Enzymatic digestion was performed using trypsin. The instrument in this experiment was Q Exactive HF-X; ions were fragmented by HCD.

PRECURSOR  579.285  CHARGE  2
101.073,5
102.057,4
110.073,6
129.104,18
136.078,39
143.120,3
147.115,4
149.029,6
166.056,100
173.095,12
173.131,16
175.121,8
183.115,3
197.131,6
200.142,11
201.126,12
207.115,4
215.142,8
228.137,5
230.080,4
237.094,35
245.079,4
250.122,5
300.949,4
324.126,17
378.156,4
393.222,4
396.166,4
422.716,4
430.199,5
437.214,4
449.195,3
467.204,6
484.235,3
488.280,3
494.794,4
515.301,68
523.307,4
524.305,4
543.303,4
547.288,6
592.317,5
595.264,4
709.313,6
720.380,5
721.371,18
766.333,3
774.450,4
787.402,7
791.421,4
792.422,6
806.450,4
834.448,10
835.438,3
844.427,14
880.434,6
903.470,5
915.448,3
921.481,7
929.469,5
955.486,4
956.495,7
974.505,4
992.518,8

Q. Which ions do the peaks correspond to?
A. immonium Q = 101.073; immonium E = 102.057; immonium Y = 136.078; y1 = 166.056; y2-CH4SO = 173.095; y2 = 237.094; y3 = 324.126; b3 = 393.222; int. TAQE = 430.199; y4 = 437.214; precursor-CH4SO++ = 547.288; b5 = 592.317; a7 = 806.450; b7 = 834.448; b8-H2O = 903.470; b8 = 921.481; b9-H2O = 974.505; b9 = 992.518

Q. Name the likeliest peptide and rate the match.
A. KYTAQEISAM[Oxidation]
ID confidence: 0.99

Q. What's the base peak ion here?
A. The ion at m/z 166.056 is y1, corresponding to the last residue (M), charge 1+.

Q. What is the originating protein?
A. Chaperone protein DnaK (dnaK, A0AAW9JWT8, Carnobacterium maltaromaticum), residues 84 to 93.

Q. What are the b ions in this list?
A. b3, b5, b7, b8 and b9.